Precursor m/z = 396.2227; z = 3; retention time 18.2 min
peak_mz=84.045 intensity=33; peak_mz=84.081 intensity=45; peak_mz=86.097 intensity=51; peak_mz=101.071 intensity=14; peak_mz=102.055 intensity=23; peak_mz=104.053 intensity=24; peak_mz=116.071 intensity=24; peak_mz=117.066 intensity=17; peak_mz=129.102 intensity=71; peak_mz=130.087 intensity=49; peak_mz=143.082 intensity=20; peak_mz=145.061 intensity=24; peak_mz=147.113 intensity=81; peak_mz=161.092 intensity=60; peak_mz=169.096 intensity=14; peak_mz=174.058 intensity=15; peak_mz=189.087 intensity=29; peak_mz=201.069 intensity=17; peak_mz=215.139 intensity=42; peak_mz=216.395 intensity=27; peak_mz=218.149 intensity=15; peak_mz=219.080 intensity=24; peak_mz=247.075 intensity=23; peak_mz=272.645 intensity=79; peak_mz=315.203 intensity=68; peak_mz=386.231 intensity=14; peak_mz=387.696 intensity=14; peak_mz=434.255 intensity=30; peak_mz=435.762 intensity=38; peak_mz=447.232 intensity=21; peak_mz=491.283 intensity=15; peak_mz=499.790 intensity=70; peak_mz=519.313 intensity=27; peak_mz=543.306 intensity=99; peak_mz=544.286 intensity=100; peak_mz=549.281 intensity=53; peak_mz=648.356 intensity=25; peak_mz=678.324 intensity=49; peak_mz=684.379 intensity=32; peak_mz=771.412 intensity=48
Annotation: imm. Q-NH3 (84.05), imm. K-NH3 (84.08), imm. Q (101.07), y1-H2O (129.10), y1-NH3 (130.09), y1 (147.11), a2 (161.09), b2 (189.09), y2 (218.15), y3 (315.20), y8++ (386.23), y9++ (435.76), y10++ (499.79), y11++ (543.31)
Peptide call: TSQVRAASAPAK
How sure: almost certain
Other possibilities: -
Mods: none; Elemental formula: C49H87N17O17; Calculated mass: 1185.6466 Da; Mass error: -0.3 ppm; Protein's organism: Mus musculus; Precursor neutral mass: 1185.646 Da; Stretches of unproven order: R5-A9

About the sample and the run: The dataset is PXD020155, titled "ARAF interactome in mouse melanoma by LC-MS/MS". The sample originates from Mus musculus. Conditions of this sample: strain: NRAS-mutated mouse melanoma cells; material: cultured melanoma cells; medium: HAM F-12 with 10% fetal bovine serum; extract: anti-ARAF immunoprecipitation, on-bead tryptic digest. Protease used: trypsin. Instrument used: Q Exactive HF-X. Fragmentation used: HCD.